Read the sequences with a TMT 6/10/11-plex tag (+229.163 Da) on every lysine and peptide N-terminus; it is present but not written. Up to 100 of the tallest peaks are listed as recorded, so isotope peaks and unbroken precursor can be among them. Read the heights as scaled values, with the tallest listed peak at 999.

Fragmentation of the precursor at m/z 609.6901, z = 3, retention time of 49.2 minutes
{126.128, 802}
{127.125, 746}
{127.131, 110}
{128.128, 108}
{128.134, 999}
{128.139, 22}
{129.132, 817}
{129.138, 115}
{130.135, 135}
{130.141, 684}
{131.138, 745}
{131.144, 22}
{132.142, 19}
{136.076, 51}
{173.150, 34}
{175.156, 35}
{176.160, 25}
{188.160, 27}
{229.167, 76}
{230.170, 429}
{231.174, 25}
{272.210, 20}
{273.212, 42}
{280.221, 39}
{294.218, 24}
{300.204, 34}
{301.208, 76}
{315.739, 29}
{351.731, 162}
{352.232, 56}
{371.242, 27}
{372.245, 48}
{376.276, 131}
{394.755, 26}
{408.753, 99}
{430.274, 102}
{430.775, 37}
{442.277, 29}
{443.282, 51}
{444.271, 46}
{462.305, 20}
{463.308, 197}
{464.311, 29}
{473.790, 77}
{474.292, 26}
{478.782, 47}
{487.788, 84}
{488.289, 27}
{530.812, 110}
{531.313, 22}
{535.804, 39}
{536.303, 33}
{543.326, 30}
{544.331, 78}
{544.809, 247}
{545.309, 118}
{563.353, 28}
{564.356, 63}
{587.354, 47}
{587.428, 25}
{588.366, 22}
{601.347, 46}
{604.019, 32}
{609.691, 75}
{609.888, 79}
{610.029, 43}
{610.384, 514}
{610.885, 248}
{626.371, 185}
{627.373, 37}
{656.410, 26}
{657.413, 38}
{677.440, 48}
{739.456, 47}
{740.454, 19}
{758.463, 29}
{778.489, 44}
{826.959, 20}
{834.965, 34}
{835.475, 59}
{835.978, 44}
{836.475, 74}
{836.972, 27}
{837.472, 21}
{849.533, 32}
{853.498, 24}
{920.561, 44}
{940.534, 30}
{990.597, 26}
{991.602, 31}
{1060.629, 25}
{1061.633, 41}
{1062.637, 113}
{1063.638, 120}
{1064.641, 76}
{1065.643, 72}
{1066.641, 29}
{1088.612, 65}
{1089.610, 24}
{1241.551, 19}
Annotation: 376.276: y1 +K, 463.308: y2 +S, 626.371: y3 +Y, 739.456: y4 +I, 853.498: y5 +N, 940.534: y6 +S, 587.428: b1 +K, 294.218: b1^2, 351.731: b2^2 +D, 408.753: b3^2 +N, 444.271: b4^2 +A, 487.788: b5^2 +S, 1088.612: b6 +N, 544.809: b6^2, 601.347: b7^2 +I, 836.475: y5-NH3, 478.782: b5-H2O^2, 535.804: b6-H2O^2, 604.019: precursor-NH3^3, 609.691: precursor^3, 136.076: immonium Y, 230.170: whole tag, 126.128: reporter ion, 127.125: reporter ion, 127.131: reporter ion, 128.128: reporter ion, 128.134: reporter ion, 128.139: reporter ion, 129.132: reporter ion, 129.138: reporter ion, 130.135: reporter ion, 130.141: reporter ion, 131.138: reporter ion, 131.144: reporter ion, 132.142: reporter ion M+1, 231.174: whole tag M+1, 352.232: b2^2 M+1, 464.311: y2 M+1, 488.289: b5^2 M+1, 536.303: b6-H2O^2 M+1, 545.309: b6^2 M+1, 610.029: precursor^3 M+1, 627.373: y3 M+1, 740.454: y4 M+1, 837.472: y5-NH3 M+1, 1089.610: b6 M+1
Peptide candidates:
1. KDNASNIYSK 99%
PTMs: only the fixed ones
Chemical formula: C72[13C]12H138N17[15N]3O24
Precursor error: -1.2 ppm
Intensity explained: 72%
Bond coverage: 9 of 9
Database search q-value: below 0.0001
Organism: Homo sapiens
Measured neutral mass: 1826.048 Da

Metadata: Organism(s): Homo sapiens. The study asks how homozygous knockout of HBB in the human erythroid progenitor cell line HUDEP2 leads to up-regulation of HBG1/2 (fetal globin). Wild-type and HBB-knockout cells (three biological replicates each) were compared by ATAC-seq, RNA-seq, TMT-labelled proteomics and TiO2-enriched phosphoproteomics. Recorded for this sample: strain: HUDEP2; material: cells; mixed conditions: wild type and HBB knockout. Enzymatic digestion was performed using trypsin. Data were collected with HCD fragmentation on LTQ Orbitrap.